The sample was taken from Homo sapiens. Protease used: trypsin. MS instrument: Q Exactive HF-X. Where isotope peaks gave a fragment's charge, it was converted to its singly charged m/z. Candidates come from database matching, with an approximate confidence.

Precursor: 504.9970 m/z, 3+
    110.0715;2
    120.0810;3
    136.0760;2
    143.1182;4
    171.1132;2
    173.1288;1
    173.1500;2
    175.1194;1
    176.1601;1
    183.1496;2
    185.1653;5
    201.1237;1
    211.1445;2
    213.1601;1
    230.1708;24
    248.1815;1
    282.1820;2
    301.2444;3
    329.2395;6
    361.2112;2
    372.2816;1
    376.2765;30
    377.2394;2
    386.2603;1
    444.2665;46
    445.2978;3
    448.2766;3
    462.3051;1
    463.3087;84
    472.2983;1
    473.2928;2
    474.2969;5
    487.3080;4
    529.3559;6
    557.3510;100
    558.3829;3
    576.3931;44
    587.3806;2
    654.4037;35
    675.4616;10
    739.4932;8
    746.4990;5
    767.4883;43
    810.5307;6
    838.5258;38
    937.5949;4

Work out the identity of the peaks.
557.3510 b3
463.3087 y2
444.2665 b2
576.3931 y3
767.4883 b5
838.5258 b6
654.4037 b4
376.2765 y1
230.1708 whole tag
675.4616 y4
739.4932 a5
329.2395 b1
810.5307 a6
529.3559 a3
185.1653 VL-28 internal
746.4990 y5
143.1182 AV-28 internal
937.5949 b7
301.2444 a1
445.2978 y2-18
558.3829 y3-18
171.1132 AV internal
211.1445 LP internal
183.1496 LP-28 internal
282.1820 PLA internal
213.1601 VL internal
201.1237 LS internal
173.1288 LS-28 internal

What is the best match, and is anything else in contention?
[+229.1629]-VDLPLAVLSK[+229.1629]
How sure: very strong, 99%

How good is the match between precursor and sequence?
The theoretical value, m/z 504.9970, yields a relative error of -0.1 ppm.

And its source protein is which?
dCTP pyrophosphatase 1 (DCTPP1, Q9H773), residues 112 to 121.

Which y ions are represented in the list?
y1, y2, y3, y4 and y5.